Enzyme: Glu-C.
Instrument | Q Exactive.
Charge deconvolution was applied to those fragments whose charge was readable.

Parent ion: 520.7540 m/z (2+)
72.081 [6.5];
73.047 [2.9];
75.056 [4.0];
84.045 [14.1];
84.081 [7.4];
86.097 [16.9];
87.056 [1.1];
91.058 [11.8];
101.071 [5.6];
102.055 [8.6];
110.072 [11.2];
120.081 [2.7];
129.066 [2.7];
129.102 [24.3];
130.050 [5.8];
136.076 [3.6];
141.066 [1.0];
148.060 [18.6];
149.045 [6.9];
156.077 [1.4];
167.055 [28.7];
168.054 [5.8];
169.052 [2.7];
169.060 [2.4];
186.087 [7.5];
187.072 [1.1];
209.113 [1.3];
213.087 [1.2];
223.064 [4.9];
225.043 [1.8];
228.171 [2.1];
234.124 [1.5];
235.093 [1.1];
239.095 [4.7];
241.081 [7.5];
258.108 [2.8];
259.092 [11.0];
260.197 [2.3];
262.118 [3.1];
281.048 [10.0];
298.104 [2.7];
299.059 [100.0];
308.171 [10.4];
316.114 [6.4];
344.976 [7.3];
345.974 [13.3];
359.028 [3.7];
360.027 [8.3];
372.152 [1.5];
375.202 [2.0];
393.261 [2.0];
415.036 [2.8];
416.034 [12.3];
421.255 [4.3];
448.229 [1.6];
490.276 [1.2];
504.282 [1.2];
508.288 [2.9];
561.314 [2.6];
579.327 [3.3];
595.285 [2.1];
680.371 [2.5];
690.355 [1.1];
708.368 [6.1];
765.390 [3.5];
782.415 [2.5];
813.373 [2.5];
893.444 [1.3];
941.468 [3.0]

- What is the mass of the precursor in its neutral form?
  1039.493 Da, i.e. (m/z − 1.00728) × 2.

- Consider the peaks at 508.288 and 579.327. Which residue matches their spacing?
  For a gap of 71.039, the match is alanine (A), with residue mass 71.037.

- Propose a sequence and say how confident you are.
    LGHLSAEGQE: very high

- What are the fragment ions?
  84.045 -> immonium E-H2O, 86.097 -> immonium L/I, 101.071 -> immonium Q, 102.055 -> immonium E, 110.072 -> immonium H, 130.050 -> y1-H2O, 148.060 -> y1, 258.108 -> y2-H2O, 259.092 -> y2-NH3, 308.171 -> b3, 316.114 -> y3-NH3, 393.261 -> a4, 421.255 -> b4, 490.276 -> b5-H2O, 508.288 -> b5, 561.314 -> b6-H2O, 579.327 -> b6, 680.371 -> a7, 690.355 -> b7-H2O, 708.368 -> b7, 765.390 -> b8, 893.444 -> b9

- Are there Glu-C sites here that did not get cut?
  The peptide has 1, after E7.